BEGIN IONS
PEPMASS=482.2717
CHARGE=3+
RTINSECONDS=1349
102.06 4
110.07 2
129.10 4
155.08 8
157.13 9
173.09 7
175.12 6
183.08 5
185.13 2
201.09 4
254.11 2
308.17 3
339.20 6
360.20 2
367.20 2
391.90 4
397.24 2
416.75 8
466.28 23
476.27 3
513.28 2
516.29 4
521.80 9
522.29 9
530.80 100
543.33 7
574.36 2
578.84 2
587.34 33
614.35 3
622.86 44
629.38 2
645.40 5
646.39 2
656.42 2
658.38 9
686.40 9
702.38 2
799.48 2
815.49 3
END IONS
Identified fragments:
y1	175.12
y5++	360.20
y6++	416.75
y7++	466.28
y8++	530.80
y9++	587.34
y9+++	391.90
y10++	622.86
y11++	658.38
b2	201.09
y5-NH3	702.38
y8-H2O++	521.80
y8-NH3++	522.29
y9-NH3++	578.84
y10-NH3++	614.35
b2-H2O	183.08
b3-H2O	254.11
b4-H2O	367.20
a1	102.06
a2	173.09
precursor-H2O+++	476.27
internal-AI-CO	157.13
internal-AI	185.13
Candidate: EAAIEVIREKMR (very high, 99%)
Modified residues: none
Chemical formula: C61H109N19O19S
Calculated mass: 1443.7868 Da
Mass error: +4.5 ppm
Bonds covered: 8 of 11
Measured neutral mass: 1443.793 Da
Residues the ladder does not order: R8-M11

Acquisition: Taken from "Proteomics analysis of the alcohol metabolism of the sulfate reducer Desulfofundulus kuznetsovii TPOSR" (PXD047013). Sample: Desulfofundulus sp. TPOSR. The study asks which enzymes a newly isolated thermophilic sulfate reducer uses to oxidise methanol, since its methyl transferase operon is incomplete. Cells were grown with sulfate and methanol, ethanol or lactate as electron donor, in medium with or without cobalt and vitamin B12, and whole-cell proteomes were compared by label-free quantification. Sample conditions: strain: TPOSR (DSM 110707); genome: GCF_011393055.1; material: cells; treatment: lactate (20 mM) as electron donor; time: mid-exponential phase. Digested with trypsin. Fragment spectra were generated by HCD and measured on Orbitrap Exploris 480.